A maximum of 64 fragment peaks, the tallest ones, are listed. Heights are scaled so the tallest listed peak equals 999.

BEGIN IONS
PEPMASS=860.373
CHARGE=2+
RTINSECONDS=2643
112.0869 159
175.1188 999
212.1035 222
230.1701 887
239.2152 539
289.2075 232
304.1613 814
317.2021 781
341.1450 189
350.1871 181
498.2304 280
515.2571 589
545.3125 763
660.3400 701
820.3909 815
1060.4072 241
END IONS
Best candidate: (tmt)-DSLDPS(ph)FVHAS(ph)R
How sure: uncertain
Other possibilities: -
Peaks accounted for: {"112.0869": "immonium R-NH3", "175.1188": "y1", "230.1701": "cleaved tag", "317.2021": "a1", "545.3125": "b3", "660.3400": "b4", "1060.4072": "y8"}

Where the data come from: Organism(s): Homo sapiens. The study examines tyrosine kinase signaling networks downstream of HER2 inhibition in HER2-positive breast cancer cells, using a HER2-targeting DARPin, to look for a common adaptive response program. Phosphotyrosine peptides were enriched and quantified label-free by LC-MS. Sample details: material: epithelial cells; health: HER2-positive breast cancer; extract: phosphotyrosine immunoprecipitation and IMAC phosphopeptide enrichment. The protease used was trypsin. Data were collected with HCD fragmentation on Q Exactive.